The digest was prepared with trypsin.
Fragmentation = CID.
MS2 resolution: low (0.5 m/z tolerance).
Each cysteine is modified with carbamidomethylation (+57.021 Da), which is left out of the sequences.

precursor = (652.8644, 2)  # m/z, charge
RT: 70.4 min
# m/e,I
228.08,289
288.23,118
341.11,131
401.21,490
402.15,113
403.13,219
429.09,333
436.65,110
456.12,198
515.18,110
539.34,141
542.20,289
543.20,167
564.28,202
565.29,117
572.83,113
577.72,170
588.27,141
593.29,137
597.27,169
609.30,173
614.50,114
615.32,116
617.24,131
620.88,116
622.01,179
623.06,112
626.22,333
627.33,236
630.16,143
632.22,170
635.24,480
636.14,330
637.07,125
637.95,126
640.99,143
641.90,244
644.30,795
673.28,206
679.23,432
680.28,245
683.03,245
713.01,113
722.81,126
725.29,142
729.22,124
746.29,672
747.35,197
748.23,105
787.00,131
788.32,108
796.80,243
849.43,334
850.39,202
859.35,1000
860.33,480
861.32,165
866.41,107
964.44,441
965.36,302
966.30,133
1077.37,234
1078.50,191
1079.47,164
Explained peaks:
288.23  y2
401.21  y3
564.28  y4
679.23  y5
849.43  y7
964.44  y8
539.34  y9^2+
228.08  b2
341.11  b3
456.12  b4
626.22  b6
609.30  b6-NH3
402.15  y3 M+1
680.28  y5 M+1
850.39  y7 M+1
965.36  y8 M+1
Call: ININ[Deamidated]GIDYILR [98%]
Modifications: deamidation on N4
Precursor mass error: +0.5 ppm
Intensity explained: 28%
Precursor neutral mass: 1303.714 Da